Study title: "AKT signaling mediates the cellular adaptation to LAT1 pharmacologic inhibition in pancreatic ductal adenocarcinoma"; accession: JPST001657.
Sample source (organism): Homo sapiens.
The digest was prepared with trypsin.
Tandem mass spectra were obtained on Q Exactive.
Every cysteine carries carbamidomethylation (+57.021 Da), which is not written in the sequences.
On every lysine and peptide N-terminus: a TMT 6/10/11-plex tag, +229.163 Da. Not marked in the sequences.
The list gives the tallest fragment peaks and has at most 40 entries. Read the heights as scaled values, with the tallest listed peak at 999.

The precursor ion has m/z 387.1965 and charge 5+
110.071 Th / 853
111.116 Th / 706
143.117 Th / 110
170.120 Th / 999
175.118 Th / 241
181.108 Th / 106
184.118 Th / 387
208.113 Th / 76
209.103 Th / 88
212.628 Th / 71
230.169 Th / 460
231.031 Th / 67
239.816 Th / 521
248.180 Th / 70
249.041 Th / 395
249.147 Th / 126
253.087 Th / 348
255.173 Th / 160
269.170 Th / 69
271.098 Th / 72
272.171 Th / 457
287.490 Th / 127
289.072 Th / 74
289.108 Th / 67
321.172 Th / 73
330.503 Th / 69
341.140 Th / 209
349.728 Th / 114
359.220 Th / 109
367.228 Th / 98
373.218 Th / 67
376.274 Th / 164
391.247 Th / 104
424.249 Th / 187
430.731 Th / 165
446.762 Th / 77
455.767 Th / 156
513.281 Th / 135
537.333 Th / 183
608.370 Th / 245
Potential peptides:
  HGLAHDEM[Oxidation]KS[Phospho]PR - 0.99
Mods: oxidation on M8 and phosphorylation on S10
Formula: C73[13C]8H133N22[15N]2O26PS
Theoretical neutral mass: 1930.9490 Da
Precursor mass error: -1.5 ppm
Matched intensity: 45%
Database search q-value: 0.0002
From protein: Thyroid hormone receptor-associated protein 3 (THRAP3, Q9Y2W1)
Residues: 689-700
Taxon: Homo sapiens
Neutral mass: 1930.946 Da
Stretches of unproven order: M8-S10
Peak identities:
110.071,immonium H
175.118,y(1)
184.118,b(1)++
212.628,b(2)++
230.169,whole tag
249.147,b(5)+++
269.170,b(3)++
272.171,y(2)
287.490,b(6)+++
330.503,b(7)+++
349.728,y(4)-H3PO4++
367.228,b(1)
373.218,b(5)++
424.249,b(2)
430.731,b(6)++
537.333,b(3)
608.370,b(4)